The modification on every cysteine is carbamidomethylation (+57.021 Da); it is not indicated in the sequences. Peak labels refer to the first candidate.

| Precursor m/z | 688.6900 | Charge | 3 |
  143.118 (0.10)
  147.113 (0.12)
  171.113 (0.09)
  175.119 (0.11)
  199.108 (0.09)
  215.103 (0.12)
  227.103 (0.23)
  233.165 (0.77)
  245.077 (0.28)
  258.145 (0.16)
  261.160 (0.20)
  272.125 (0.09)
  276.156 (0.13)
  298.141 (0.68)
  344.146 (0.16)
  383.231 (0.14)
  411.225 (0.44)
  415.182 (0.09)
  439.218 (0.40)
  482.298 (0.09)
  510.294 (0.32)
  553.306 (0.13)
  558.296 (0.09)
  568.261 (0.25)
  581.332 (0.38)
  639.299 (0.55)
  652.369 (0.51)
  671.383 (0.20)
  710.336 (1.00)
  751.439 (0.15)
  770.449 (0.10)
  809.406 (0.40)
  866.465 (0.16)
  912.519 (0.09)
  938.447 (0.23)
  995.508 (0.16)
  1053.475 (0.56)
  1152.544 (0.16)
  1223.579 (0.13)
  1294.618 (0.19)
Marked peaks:
143.12 int VA-CO
147.11 y1
171.11 int VA
199.11 int PE-CO
215.10 int VD
227.10 int PE
233.17 a2
245.08 int DE
258.15 y2-H2O
261.16 b2
272.13 int AAE
276.16 y2
298.14 int PEA
344.15 int VDE
411.23 int IPEA
415.18 int AVDE
439.22 y3
510.29 int PEALV
558.30 b5
568.26 y4
581.33 int PEALVA
639.30 y5
671.38 b6
710.34 y6
770.45 b7
809.41 y7
912.52 b9
938.45 y8
1053.48 y9
1152.54 y10
1223.58 y11
1294.62 y12
Leading candidate: FIPEALVAAVDEVAAEYEK - 0.99
Molecular formula: C95H146N20O31
Precursor error: +0.9 ppm
Explained intensity: 86%
Bond coverage: 15 of 18
Organism: Streptomyces rimosus
Precursor neutral mass: 2063.048 Da

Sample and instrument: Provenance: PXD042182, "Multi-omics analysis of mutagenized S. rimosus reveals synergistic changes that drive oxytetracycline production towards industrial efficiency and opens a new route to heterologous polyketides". Organism: Streptomyces rimosus subsp. rimosus. Conditions of this sample: material: cells. Protease used: trypsin. The mass spectrometer used for acquisition was Q Exactive HF. Note that fragments of known charge are reported as if singly charged.